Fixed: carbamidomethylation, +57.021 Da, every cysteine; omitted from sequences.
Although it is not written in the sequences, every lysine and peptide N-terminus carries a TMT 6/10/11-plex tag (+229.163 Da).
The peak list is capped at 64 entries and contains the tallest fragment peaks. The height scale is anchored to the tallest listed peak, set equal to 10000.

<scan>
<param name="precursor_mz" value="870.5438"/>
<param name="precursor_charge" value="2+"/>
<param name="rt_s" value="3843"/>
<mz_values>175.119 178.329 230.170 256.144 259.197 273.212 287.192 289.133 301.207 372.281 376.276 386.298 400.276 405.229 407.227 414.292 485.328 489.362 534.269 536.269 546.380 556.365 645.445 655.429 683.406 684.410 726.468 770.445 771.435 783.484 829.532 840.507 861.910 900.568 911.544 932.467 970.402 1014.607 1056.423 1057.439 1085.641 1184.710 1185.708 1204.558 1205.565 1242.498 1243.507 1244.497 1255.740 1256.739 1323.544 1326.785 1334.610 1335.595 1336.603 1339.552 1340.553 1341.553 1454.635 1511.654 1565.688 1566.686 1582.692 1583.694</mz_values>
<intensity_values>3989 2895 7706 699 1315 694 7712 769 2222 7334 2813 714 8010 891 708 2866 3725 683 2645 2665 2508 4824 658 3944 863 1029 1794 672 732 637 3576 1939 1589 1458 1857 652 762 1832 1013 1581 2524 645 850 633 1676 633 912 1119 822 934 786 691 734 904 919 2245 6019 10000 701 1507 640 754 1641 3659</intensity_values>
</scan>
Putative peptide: ALAAVAGGAPSVGIK
Conf.: 99%
Not ruled out: -
Chemical formula: C73[13C]8H140N18[15N]2O21
Monoisotopic mass: 1739.0711 Da
Error: +1.1 ppm
Intensity explained: 39%
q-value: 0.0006
Protein match: Proteasome subunit alpha type-2 (PSMA2, P25787)
Location: 25-39
Protein's organism: Homo sapiens
Neutral mass: 1739.073 Da
Peptide ends: one end was not made by the enzyme
Order not fixed by the main ion series: P10-S11
Peak assignments: cleaved tag = 230.17, b4 = 556.37, b5 = 655.43, b3 = 485.33, y6 = 829.53, b2 = 414.29, y1 = 376.28, y10 = 1085.64, y3 = 546.38, b1 = 301.21, b8 = 840.51, b9 = 911.54, y9 = 1014.61, b6 = 726.47, y7 = 900.57, y12 isotope = 1256.74, y11 isotope = 1185.71, y12 = 1255.74, a2 = 386.30, a1 = 273.21, y13 = 1326.79, y2 = 489.36, y4 = 645.45, y11 = 1184.71, b7 = 783.48

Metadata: The biological material was derived from Homo sapiens. Experimental condition: material: cultured cells. Protease for the digest: trypsin. MS/MS on Orbitrap Fusion Lumos, fragmentation by HCD.